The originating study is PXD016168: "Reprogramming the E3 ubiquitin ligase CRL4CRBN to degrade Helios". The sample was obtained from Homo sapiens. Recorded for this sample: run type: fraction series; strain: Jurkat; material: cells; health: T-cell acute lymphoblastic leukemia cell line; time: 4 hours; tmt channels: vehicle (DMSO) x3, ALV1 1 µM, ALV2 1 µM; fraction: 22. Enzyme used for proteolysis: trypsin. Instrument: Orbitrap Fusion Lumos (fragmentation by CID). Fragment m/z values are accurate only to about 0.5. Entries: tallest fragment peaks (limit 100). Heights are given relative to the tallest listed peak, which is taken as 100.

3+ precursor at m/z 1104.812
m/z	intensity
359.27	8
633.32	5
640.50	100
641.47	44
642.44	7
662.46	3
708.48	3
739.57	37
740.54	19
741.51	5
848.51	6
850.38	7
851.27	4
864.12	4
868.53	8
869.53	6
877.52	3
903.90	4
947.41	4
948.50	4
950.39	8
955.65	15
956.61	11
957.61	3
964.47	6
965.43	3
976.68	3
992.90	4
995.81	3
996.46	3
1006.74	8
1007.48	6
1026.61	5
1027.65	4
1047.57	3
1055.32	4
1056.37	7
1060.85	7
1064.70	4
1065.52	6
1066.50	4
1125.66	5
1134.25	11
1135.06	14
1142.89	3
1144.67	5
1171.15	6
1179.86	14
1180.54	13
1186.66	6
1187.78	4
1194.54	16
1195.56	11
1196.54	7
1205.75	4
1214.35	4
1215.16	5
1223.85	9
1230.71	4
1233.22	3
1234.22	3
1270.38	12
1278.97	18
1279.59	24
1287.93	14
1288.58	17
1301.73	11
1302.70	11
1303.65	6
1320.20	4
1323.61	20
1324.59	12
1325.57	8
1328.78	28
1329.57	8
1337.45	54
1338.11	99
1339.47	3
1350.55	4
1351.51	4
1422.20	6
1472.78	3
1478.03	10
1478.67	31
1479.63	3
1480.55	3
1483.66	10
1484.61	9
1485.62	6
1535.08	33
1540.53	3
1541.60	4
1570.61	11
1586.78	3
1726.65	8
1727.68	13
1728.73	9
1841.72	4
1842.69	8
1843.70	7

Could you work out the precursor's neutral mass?
It is 3311.414 Da, since (m/z − 1.00728) × 3 gives that value.

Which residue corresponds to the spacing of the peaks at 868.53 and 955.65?
For a gap of 87.12, the match is serine (S), with residue mass 87.03.

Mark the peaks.
y(3) +LAR	359.27
y(6) +PAL	640.50
y(7) +V	739.57
y(8) +E	868.53
y(9) +S	955.65
y(10) +A	1026.61
y(11) +C[Carbamidomethyl]	1186.66
y(12) +D	1301.73
y(15) +DGL	1586.78
b(3) +[TMT6plex]-C[Carbamidomethyl]DQ	633.32
b(5) +GC[Carbamidomethyl]	850.38
b(6) +N	964.47
b(7) +T	1065.52
b(8) +E	1194.54
b(9) +E	1323.61
b(10) +C[Carbamidomethyl]	1483.66
b(11) +G	1540.53
b(12) +W	1726.65
b(13) +D	1841.72
b(15)^2+ +GL	1006.74
b(18)^2+ +DC[Carbamidomethyl]A	1179.86
b(20)^2+ +SE	1287.93
b(21)^2+ +V	1337.45
b(24)^2+ +PAL	1478.03
b(6)-NH3	947.41
b(7)-H2O	1047.57
b(17)-H2O^2+	1135.06
y(6) 13C	641.47
y(7) 13C	740.54
b(5) 13C	851.27
y(8) 13C	869.53
y(9) 13C	956.61
b(6) 13C	965.43
y(10) 13C	1027.65
b(7) 13C	1066.50
y(11) 13C	1187.78
b(8) 13C	1195.56
y(12) 13C	1302.70
b(9) 13C	1324.59
b(10) 13C	1484.61

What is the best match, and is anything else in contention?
{"[TMT6plex]-C[Carbamidomethyl]DQGC[Carbamidomethyl]NTEEC[Carbamidomethyl]GWDGLDC[Carbamidomethyl]ASEVPALLAR": "confident"}

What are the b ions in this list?
b3, b5, b6, b7, b8, b9, b10, b11, b12, b13, b15, b18, b20, b21 and b24.

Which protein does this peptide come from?
Neurogenic locus notch homolog protein 3 (NOTCH3, Q9UM47), residues 1484 to 1510.

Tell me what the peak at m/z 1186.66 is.
For m/z 1186.66, the assignment is y(11): the last 11 residues (CASEVPALLAR), charge 1+.

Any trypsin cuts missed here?
No, none.